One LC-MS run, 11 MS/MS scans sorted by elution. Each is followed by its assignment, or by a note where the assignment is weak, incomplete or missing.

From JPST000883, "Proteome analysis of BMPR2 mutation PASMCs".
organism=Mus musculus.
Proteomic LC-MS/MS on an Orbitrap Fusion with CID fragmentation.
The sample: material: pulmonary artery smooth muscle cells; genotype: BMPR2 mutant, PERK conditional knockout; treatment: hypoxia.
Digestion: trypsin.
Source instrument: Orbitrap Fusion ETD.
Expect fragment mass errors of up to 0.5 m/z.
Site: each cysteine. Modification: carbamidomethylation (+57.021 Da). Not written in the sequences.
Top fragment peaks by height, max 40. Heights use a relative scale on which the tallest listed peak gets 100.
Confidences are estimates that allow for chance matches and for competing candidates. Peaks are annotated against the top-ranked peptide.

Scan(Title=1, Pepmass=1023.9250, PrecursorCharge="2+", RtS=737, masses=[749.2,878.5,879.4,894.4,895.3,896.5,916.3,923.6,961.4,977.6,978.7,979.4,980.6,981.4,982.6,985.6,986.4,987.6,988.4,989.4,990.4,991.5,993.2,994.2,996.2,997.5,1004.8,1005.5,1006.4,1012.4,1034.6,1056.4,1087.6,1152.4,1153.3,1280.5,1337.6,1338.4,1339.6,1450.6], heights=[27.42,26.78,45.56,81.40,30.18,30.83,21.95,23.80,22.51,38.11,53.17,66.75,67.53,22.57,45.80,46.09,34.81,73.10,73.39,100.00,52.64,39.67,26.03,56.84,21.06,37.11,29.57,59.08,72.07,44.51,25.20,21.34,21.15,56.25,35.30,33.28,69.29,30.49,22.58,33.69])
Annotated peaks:
749.2,y6 or b7-H2O
878.5,y7
879.4,y15^2+
1152.4,y9
1153.3,y9 13C
1280.5,y10
1337.6,y11
1338.4,y11 13C
1450.6,y12
Sequences that fit:
  CESGYIGKNCECQTQGR | very likely

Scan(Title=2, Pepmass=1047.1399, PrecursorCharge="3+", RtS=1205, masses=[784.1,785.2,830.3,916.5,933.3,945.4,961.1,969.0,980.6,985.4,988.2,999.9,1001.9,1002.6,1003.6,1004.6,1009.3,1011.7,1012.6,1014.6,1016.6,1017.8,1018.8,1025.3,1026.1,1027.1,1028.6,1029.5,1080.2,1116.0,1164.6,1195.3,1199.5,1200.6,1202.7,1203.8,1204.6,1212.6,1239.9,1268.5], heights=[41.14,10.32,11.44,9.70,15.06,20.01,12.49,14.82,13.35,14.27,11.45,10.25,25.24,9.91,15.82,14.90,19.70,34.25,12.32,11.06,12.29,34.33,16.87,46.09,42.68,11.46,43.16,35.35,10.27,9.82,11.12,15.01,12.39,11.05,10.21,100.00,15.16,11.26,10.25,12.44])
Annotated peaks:
784.1,y14^2+
1025.3,y20^2+
1203.8,y23^2+
1212.6,b24^2+
Sequences that fit:
  MEEESGAPCVPSGNGAPGPKGEERPTQNEK | toss-up

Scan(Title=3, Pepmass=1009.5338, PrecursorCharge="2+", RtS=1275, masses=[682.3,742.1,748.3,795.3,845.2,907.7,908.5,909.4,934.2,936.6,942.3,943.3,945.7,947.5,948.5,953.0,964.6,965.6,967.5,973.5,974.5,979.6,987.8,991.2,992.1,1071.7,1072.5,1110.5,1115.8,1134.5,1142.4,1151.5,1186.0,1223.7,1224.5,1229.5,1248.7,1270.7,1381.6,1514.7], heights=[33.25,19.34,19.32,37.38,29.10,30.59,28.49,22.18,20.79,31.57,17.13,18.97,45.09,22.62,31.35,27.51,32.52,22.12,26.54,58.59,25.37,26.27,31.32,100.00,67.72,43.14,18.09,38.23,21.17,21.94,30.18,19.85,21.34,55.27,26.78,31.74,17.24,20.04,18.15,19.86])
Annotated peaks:
682.3,b7
748.3,y7
795.3,b8
845.2,y16^2+
936.6,b18^2+
947.5,y9
953.0,y18^2+
1110.5,y10
1142.4,b11
1223.7,y11
1224.5,y11 13C
1270.7,b12
1514.7,b14
Sequences that fit:
  ITDSAGHILYAKEDATKGK | near certain

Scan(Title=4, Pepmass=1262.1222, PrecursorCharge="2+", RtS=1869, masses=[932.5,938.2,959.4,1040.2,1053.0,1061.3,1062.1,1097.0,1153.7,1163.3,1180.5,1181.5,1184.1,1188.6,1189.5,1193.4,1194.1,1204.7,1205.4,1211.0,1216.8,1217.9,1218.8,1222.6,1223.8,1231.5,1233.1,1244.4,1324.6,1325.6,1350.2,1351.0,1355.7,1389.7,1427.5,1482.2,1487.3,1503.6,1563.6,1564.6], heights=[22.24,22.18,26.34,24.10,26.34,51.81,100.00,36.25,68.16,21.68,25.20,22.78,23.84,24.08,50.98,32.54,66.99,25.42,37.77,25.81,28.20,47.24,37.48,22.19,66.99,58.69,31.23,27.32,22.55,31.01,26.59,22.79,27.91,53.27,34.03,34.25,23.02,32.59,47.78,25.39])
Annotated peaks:
959.4,y8
1153.7,b20^2+
1193.4,y21^2+
1205.4,b11
1389.7,y12
1503.6,y13
Sequences that fit:
  HHAAYVNNLNATEEKYHEALAK | very likely

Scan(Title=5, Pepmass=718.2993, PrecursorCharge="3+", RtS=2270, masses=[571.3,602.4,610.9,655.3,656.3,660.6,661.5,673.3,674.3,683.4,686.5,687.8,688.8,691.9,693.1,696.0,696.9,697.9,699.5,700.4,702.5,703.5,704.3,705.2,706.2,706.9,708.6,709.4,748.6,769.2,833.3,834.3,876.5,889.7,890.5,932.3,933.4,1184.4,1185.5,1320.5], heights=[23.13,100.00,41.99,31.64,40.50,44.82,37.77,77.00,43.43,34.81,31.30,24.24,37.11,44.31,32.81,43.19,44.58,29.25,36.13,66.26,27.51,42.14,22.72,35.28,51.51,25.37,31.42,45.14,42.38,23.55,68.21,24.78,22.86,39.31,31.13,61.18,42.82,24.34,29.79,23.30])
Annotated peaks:
602.4,b10-H2O^2+
660.6,b11^2+
673.3,y6
674.3,y6 13C
702.5,y12-H2O^2+
833.3,y7
834.3,y7 13C
932.3,y8
933.4,y8 13C
1320.5,b11
Sequences that fit:
  CLDVDECETVVCPGENEK | toss-up

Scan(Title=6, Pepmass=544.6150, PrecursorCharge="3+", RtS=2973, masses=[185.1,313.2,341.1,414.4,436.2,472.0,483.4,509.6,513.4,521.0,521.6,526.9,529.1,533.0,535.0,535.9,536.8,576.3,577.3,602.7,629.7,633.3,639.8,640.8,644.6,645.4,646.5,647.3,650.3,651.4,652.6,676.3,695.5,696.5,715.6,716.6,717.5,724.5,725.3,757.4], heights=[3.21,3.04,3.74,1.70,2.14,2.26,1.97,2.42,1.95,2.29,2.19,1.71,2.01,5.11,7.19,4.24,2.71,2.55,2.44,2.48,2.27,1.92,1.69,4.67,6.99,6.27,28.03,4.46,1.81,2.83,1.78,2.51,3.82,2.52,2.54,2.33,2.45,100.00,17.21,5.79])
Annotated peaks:
185.1,b2
313.2,b3
436.2,b8^2+
483.4,b5
724.5,y12^2+
Sequences that fit:
  ALKAVSDWIDEQEK | very likely

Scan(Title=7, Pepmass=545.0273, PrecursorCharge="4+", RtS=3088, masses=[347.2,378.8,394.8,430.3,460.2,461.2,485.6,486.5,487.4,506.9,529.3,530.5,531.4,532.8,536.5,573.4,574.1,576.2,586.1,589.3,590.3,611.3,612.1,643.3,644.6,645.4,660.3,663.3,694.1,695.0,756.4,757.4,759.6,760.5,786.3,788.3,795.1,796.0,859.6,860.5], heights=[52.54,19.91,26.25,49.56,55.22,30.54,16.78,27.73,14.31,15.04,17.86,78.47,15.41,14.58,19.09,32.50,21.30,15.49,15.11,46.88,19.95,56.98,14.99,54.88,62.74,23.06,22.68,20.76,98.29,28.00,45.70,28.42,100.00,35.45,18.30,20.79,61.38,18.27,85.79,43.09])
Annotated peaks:
347.2,y3
460.2,y4
530.5,b14^3+
586.1,b10^2+
589.3,y5
590.3,y5 13C
611.3,b16^3+
660.3,y6 or y12^2+
694.1,b12^2+
759.6,b13^2+
795.1,b14^2+
859.6,b15^2+
Sequences that fit:
  DQKKTQEQLASEMAELTAR | near certain

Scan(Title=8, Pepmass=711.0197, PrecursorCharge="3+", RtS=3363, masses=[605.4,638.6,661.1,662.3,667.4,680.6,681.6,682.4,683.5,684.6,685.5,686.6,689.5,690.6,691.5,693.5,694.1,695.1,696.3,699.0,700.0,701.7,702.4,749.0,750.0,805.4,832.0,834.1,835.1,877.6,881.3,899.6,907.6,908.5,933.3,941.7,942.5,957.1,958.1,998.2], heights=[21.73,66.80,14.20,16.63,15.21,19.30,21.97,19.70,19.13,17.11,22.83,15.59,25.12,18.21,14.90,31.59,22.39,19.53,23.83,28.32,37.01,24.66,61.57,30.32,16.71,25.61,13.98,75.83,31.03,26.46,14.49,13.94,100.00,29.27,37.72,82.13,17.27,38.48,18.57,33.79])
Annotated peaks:
638.6,y17^3+
667.4,y6
749.0,y13^2+
805.4,y14^2+
834.1,y15^2+
907.6,y16^2+
933.3,y8
957.1,y17^2+
Sequences that fit:
  FAVFGLGNKTYEHFNAMGK | very likely

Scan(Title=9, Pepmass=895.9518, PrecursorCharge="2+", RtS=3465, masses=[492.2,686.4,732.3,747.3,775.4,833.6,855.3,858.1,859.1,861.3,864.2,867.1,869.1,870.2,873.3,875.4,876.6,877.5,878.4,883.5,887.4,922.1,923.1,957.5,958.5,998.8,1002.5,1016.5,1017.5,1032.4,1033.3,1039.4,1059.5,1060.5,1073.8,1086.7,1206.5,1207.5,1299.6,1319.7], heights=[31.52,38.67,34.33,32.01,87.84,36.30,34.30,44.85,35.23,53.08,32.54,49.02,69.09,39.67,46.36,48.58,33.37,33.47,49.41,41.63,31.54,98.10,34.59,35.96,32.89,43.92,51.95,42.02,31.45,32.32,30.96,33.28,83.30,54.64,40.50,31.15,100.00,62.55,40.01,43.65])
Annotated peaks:
492.2,y4
732.3,b6
775.4,y7
1002.5,y9
1016.5,b9
1017.5,b9 13C
1059.5,y10
1060.5,y10 13C
1206.5,y11
1207.5,y11 13C
1299.6,b12
1319.7,y12
Sequences that fit:
  KDLDIFGLNPADESTR | very likely

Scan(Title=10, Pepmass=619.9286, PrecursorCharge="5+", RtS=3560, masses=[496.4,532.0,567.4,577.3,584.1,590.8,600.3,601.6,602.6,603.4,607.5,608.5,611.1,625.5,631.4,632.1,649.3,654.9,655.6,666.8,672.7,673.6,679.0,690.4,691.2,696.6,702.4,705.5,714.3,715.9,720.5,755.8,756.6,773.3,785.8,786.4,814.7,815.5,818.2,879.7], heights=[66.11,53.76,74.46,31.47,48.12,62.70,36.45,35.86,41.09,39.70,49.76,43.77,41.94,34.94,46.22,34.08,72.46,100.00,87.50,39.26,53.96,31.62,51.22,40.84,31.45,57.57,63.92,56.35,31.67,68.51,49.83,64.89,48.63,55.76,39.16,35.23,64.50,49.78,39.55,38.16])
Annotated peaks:
702.4,b7
714.3,y7
773.3,b8
Sequences that fit:
  AFLADPSAFAAAAPAAAATTAAPAAAAAPAKAEAK | very likely

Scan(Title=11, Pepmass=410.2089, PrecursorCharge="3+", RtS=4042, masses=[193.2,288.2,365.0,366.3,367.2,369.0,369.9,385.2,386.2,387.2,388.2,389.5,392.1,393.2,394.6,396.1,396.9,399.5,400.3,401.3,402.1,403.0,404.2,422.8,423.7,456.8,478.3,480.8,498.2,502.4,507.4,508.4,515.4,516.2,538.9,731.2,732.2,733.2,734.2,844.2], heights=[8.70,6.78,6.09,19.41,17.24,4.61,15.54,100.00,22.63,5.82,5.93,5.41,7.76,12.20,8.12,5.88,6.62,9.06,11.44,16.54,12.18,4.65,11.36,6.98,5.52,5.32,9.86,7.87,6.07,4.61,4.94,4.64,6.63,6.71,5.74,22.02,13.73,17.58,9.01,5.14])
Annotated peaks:
193.2,y3^2+
366.3,y6^2+
385.2,y3
386.2,y3 13C
404.2,p-H2O^3+
422.8,b10^2+
498.2,b7
731.2,y6
844.2,b10
Sequences that fit:
  AAAAAAAAQM[+15.9949]HTK | very likely